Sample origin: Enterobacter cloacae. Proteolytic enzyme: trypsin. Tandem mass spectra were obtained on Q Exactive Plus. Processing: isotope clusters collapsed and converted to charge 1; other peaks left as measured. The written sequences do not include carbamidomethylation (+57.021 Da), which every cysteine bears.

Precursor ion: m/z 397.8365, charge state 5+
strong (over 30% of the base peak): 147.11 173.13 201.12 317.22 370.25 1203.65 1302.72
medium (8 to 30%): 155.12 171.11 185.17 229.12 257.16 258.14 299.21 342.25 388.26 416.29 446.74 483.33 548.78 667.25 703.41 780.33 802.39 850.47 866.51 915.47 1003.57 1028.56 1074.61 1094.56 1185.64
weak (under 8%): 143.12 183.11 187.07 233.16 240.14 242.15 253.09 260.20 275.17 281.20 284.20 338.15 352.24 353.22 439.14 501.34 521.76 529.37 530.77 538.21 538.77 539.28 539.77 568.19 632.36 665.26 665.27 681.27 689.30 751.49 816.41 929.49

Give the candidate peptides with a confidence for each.
KGIAISLVEAHDHLLLQK (99%)

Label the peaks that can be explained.
143.12 is internal GI-CO, 147.11 is y1, 171.11 is internal GI, 173.13 is internal IS-CO, 183.11 is internal IS-H2O, 201.12 is internal IS, 229.12 is internal VE, 233.16 is b5-H2O²⁺, 242.15 is internal LQ, 253.09 is internal HD, 257.16 is y2-H2O, 258.14 is y2-NH3, 275.17 is y2, 281.20 is b3-H2O, 299.21 is b3, 338.15 is internal EAH, 342.25 is a4, 352.24 is b4-H2O, 353.22 is b4-NH3, 370.25 is b4, 388.26 is y3, 483.33 is b5, 501.34 is y4, 751.49 is y6, 866.51 is y7, 1003.57 is y8, 1074.61 is y9, 1185.64 is y10-H2O, 1203.65 is y10, 1302.72 is y11

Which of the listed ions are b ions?
b3, b4 and b5.

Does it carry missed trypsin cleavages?
1 missed: after K1.

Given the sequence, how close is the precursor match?
Against the calculated m/z of 397.8367, the error is -0.4 ppm.

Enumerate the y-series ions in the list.
y1, y2, y3, y4, y6, y7, y8, y9, y10 and y11.